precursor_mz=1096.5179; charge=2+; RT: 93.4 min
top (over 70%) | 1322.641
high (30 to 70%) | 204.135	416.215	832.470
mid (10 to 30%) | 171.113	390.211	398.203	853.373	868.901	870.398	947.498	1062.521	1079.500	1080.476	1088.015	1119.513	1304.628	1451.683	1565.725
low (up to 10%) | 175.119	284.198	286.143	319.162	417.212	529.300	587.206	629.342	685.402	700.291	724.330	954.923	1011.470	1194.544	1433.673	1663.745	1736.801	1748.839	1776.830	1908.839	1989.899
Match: GLLGDGNNEPYDDFRLPN[Deamidated]GK (confidence 0.99)
Elemental formula: C95H142N26O34 | Calculated monoisotopic mass: 2191.0182 Da | Precursor error: +1.4 ppm | Intensity explained: 80% | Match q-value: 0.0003 | Residues the ladder does not order: G1-L2, G4-D5, G6-N7, P10-Y11, G19-K20
Interpreted peaks:
- 171.113: b2
- 204.135: y2
- 284.198: b3
- 286.143: internal LGD
- 319.162: y3
- 398.203: y4-H2O
- 416.215: y4
- 529.300: y5
- 685.402: y6
- 724.330: b8-NH3
- 832.470: y7
- 853.373: b9-NH3
- 868.901: y15²⁺
- 870.398: b9
- 947.498: y8
- 954.923: y17²⁺
- 1011.470: y18²⁺
- 1062.521: y9
- 1088.015: parent-NH3²⁺
- 1304.628: y11-H2O
- 1322.641: y11
- 1433.673: y12-H2O
- 1451.683: y12
- 1565.725: y13
- 1663.745: b15
- 1736.801: y15
- 1748.839: a16
- 1776.830: b16
- 1908.839: y17

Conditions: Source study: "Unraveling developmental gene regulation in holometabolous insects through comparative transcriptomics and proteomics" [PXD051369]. The sample originates from Bombyx mori. The sample: material: whole animal; time: pupa, day 3 post-pupation; stage: pupa. The protease used was trypsin. Instrument: Orbitrap Exploris 480; fragmentation: HCD.